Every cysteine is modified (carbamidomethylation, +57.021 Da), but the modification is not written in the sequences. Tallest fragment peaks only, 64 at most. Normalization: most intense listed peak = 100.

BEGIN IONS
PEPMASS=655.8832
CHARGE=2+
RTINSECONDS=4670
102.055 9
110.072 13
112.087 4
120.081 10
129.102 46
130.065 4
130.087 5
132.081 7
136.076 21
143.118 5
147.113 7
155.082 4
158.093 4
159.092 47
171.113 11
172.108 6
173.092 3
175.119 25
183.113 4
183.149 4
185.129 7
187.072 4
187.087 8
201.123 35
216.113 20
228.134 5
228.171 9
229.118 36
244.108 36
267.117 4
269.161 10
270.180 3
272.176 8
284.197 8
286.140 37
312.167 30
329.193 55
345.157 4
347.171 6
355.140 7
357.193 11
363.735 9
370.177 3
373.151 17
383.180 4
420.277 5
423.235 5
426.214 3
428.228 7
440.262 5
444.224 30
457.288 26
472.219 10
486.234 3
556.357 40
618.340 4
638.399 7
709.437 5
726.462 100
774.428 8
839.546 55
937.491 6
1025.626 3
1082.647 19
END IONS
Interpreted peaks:
  175.119 y1
  329.193 y3
  457.288 y4
  556.357 y5
  726.462 y7
  363.735 y7^2
  839.546 y8
  420.277 y8^2
  1025.626 y9
  1082.647 y10
  229.118 b2
  286.140 b3
  472.219 b4
  158.093 y1-NH3
  312.167 y3-NH3
  440.262 y4-NH3
  638.399 y6-NH3
  709.437 y7-NH3
  201.123 a2
  444.224 a4
  143.118 int AV-CO
  155.082 int PG
  171.113 int AV
  185.129 int IA
  187.072 int EG
  216.113 int GW-CO
  228.171 int VK
  244.108 int GW
  270.180 int AVV
  284.197 int IAV
  355.140 int EGW-H2O
  357.193 int GWI
  373.151 int EGW
  428.228 int GWIA
  486.234 int EGWI
  102.055 imm E
  112.087 imm R-NH3
  159.092 imm W
Sequence: VEGWIAVVKPGR
Conf.: 99%
Lower-ranked matches: nothing close
Mods: none | Monoisotopic mass: 1309.7507 Da | Precursor mass error: +0.9 ppm | Bonds covered: 8 of 11 | Protein match: Large ribosomal subunit protein uL16 (rplP, Q99S28) | Protein positions: 90-101 | Species: Staphylococcus aureus | Peptide ends: one end was not made by the enzyme | Residues the ladder does not order: V1-E2, A6-V7, P10-G11

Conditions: The sample was prepared from Staphylococcus aureus. The sample: strain: SA191REV (sequence type 239); material: cells; medium: LB. Enzyme used for proteolysis: trypsin. Instrument: Q Exactive HF.